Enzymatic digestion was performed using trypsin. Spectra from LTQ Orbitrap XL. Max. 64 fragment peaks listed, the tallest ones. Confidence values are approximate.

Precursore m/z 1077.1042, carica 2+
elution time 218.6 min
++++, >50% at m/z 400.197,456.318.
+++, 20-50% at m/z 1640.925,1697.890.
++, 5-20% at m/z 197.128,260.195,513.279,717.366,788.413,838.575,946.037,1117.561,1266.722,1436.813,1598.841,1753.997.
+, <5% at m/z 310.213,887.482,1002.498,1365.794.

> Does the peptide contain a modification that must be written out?
No.

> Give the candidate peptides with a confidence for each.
{"YVHIGFAVDTPDGLLVPVIK": "99%"}

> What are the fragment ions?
{"260.195": "y2", "456.318": "y4", "838.575": "y8", "1266.722": "y12", "1365.794": "y13", "1436.813": "y14", "1640.925": "y16", "1753.997": "y17", "946.037": "y18++", "400.197": "b3", "513.279": "b4", "717.366": "b6", "788.413": "b7", "887.482": "b8", "1002.498": "b9", "1598.841": "b15", "1697.890": "b16", "197.128": "int VP", "310.213": "int LVP"}